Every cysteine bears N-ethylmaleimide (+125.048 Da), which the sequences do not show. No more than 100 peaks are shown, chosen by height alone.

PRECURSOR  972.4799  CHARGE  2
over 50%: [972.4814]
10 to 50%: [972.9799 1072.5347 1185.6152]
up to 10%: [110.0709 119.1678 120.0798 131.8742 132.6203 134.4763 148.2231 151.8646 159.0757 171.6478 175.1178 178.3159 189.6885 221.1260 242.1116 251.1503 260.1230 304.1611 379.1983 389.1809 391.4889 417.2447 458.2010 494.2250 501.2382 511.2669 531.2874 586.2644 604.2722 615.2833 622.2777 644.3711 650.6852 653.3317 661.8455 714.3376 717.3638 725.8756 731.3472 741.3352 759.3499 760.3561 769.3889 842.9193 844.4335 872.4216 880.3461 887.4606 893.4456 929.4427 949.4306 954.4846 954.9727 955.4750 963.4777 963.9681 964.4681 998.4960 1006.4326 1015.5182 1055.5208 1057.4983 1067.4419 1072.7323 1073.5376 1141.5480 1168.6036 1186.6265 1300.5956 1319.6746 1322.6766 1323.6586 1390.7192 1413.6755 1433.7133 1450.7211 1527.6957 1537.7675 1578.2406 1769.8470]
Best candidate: SATFSQHLGQQDLNLER
Chance of being right: 99%
Mods: none; Share of listed intensity explained: 91%; Backbone bonds with an ion: 14 of 16; Neutral mass: 1942.945 Da; Order not shown by the fragments: S1-A2, Q11-D12
Annotation:
imm. H 110.0709
imm. F 120.0798
b2 159.0757
y1 175.1178
b3-18 242.1116
int. HL 251.1503
b3 260.1230
y2 304.1611
b4-18 389.1809
y3 417.2447
b5 494.2250
y4 531.2874
b6-18 604.2722
b6 622.2777
y5 644.3711
y11-17^2+ 653.3317
y11^2+ 661.8455
y12-17^2+ 717.3638
y12^2+ 725.8756
a7 731.3472
b7-18 741.3352
b7 759.3499
b7 isotope 760.3561
y13^2+ 769.3889
y14^2+ 842.9193
a8 844.4335
b8 872.4216
y7 887.4606
y15^2+ 893.4456
b9 929.4427
prec-18^2+ 963.4777
prec-17^2+ 963.9681
prec-17^2+ isotope 964.4681
prec^2+ 972.4814
prec^2+ isotope 972.9799
y8-17 998.4960
y8 1015.5182
y9-17 1055.5208
b10 1057.4983
y9 1072.5347
y9 isotope 1073.5376
y10-17 1168.6036
y10 1185.6152
y10 isotope 1186.6265
b12 1300.5956
y11 1322.6766
b13 1413.6755
y12-17 1433.7133
y12 1450.7211
b14 1527.6957
y13 1537.7675
b16 1769.8470

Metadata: The study covers Yarrowia lipolytica and Rhodotorula toruloides. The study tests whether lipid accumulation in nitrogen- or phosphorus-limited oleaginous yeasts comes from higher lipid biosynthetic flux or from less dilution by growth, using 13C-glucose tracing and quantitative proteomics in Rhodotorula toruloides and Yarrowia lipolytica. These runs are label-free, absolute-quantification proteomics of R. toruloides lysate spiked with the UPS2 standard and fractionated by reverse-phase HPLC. The sample: strain: IFO0880; material: cells; method: label-free data-dependent acquisition, Orbitrap Fusion Lumos. The protease used was trypsin. Fragmentation type: HCD.